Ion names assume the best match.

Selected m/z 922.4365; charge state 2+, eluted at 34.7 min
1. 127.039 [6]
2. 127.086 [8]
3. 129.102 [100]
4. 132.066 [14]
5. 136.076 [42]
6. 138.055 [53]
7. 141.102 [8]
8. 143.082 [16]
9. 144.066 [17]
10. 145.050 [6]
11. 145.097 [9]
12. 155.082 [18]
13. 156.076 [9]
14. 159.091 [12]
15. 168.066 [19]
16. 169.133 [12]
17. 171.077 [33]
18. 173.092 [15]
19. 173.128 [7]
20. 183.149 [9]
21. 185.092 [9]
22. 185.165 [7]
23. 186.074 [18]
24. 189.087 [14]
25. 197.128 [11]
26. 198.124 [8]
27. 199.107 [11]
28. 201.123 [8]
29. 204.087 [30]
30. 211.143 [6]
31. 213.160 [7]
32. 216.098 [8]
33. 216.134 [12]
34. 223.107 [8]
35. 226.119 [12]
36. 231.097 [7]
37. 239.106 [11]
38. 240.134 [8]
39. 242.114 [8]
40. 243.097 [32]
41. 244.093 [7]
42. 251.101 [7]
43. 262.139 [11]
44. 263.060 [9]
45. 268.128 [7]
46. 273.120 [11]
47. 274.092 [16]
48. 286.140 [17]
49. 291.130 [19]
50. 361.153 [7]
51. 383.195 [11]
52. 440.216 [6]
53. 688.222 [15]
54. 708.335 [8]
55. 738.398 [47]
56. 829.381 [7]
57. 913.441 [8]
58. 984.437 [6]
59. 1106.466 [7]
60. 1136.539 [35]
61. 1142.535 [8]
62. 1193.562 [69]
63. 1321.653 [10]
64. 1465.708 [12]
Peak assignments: Y immonium = 136.076; a(2) = 223.107; b(2) = 251.101; int SQG = 273.120; b(3)-H2O = 361.153; b(7) = 708.335; y(6) = 738.398; p-H2O^2 = 913.441; b(11) = 1106.466; y(10) = 1136.539; y(11) = 1193.562; y(12) = 1321.653; y(14) = 1465.708
Peptide candidates:
#1 YSQGSKGPGEDFRMATL (0.90)
Precursor error: +0.8 ppm
Explained intensity: 27%
Observed mass: 1842.858 Da
Stretches of unproven order: Y1-S2, G4-S5, P8-D11, F12-L17

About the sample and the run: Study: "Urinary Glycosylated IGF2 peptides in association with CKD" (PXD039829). The sample originates from Homo sapiens. Recorded for this sample: material: urine; method: CE-MS/MS, Orbitrap Velos, positive mode, HCD. Data were acquired on peptides that had not been treated with a protease.